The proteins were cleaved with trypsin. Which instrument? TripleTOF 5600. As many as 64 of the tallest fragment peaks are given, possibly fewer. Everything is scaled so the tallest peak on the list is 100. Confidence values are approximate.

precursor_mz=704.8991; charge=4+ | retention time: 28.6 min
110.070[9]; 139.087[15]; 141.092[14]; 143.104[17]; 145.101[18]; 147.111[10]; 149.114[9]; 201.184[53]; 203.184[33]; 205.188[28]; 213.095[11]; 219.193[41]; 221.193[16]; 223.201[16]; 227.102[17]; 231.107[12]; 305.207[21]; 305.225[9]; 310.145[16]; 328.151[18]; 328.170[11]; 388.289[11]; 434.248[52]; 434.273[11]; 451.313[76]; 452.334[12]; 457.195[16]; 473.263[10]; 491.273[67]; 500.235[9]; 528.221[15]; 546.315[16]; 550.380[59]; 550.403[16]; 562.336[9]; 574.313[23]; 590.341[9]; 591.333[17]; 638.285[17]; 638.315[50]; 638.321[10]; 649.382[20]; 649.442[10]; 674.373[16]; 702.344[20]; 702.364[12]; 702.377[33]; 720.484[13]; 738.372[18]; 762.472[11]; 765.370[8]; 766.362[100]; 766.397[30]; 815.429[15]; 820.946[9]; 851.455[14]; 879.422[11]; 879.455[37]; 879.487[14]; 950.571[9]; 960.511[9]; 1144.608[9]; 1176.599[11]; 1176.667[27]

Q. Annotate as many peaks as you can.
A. 451.313 [y1+ +K[+304.2054]] | 550.380 [y2+ +V] | 649.442 [y3+ +V] | 720.484 [y4+ +A] | 950.571 [y6+ +TE] | 1176.667 [y8+ +PE] | 434.248 [b1+ +[+304.2054]-E] | 491.273 [b2+ +G] | 638.315 [b3+ +M[+15.9949]] | 766.362 [b4+ +Q] | 879.455 [b5+ +L] | 820.946 [b9++] | 473.263 [b2-H2O+] | 702.364 [b4-CH4SO+] | 1144.608 [b8-CH4SO+] | 738.372 [a4+] | 851.455 [a5+] | 528.221 [PETEA internal] | 305.207 [whole tag]

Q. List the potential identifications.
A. [+304.2054]-EGM[+15.9949]QLISEK[+304.2054]PETEAVVK[+304.2054]
Confidence: 0.99

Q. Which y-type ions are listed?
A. y1, y2, y3, y4, y6 and y8.

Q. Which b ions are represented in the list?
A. b1, b2, b3, b4, b5 and b9.

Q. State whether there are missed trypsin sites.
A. Zero missed sites.